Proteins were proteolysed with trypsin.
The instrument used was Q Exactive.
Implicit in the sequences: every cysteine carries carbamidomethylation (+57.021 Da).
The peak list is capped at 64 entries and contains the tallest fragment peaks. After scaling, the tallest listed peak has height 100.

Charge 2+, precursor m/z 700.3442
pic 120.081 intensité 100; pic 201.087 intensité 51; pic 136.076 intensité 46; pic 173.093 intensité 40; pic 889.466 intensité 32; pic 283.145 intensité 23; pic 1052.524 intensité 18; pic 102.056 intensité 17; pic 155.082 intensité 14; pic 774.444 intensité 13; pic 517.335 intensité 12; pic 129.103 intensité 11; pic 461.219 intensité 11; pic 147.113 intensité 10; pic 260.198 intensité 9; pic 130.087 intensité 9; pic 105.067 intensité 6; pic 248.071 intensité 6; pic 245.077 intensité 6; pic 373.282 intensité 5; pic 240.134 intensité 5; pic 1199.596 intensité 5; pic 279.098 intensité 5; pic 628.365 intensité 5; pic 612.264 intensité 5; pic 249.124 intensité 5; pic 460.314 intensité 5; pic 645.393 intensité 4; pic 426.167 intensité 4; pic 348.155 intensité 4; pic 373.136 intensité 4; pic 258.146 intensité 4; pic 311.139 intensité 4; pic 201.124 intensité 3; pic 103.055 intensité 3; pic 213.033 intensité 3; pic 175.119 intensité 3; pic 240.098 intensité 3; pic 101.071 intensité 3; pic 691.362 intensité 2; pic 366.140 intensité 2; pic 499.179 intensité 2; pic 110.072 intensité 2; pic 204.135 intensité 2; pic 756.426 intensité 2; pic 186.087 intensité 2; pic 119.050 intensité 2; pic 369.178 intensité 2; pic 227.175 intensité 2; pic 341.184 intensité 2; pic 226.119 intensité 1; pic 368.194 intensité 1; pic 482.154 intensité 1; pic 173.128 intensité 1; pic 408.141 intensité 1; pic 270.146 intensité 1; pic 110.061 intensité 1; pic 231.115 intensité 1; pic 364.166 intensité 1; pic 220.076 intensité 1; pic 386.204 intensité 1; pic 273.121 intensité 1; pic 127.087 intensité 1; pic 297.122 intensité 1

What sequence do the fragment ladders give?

The 2+ precursor ion, m/z 700.3442, has neutral mass 1398.674 Da.

From the C-terminus, the y series, with water plus one proton (19.018) as its origin:
y1 147.113: +128.095 = K
y2 260.198: +113.085 = L/I
y3 373.282: +113.084 = L/I
y4 460.314: +87.032 = S
y5 517.335: +57.021 = G
y6 645.393: +128.058 = Q
y7 774.444: +129.051 = E
y8 889.466: +115.022 = D
y9 1052.524: +163.058 = Y
y10 1199.596: +147.072 = F
From the last y ion to the whole peptide (MH+): 200.09 = maybe A + E; order not shown

b series, read from the N-terminus, beginning at a proton (1.007):
b2 201.087: +200.080 = maybe A + E; order not shown
b3 348.155: +147.068 = F

What the steps support is [200.080 Da]FYDEQGSLLK; they leave the rest open. Read L as L or I.

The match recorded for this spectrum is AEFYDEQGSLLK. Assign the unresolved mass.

- AE: calculated 200.080, observed 200.080
Its calculated mass is 1398.667 Da, and the precursor gives 1398.674.

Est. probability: 99%
Peak labels: 147.11: y1; 260.20: y2; 373.28: y3; 460.31: y4; 517.34: y5; 645.39: y6; 774.44: y7; 889.47: y8; 1052.52: y9; 1199.60: y10; 201.09: b2; 348.16: b3; 129.10: y1-18; 130.09: y1-17; 628.37: y6-17; 756.43: y7-18; 173.09: a2; 173.13: SL-28 internal; 186.09: QG internal; 201.12: SL internal; 227.18: LL internal; 240.13: GSL-18 internal; 245.08: DE internal; 258.15: GSL internal; 273.12: QGS internal; 279.10: YD internal; 283.15: FY-28 internal; 311.14: FY internal; 373.14: DEQ internal; 386.20: QGSL internal; 408.14: YDE internal; 426.17: FYD internal; 101.07: Q immonium; 102.06: E immonium; 120.08: F immonium; 136.08: Y immonium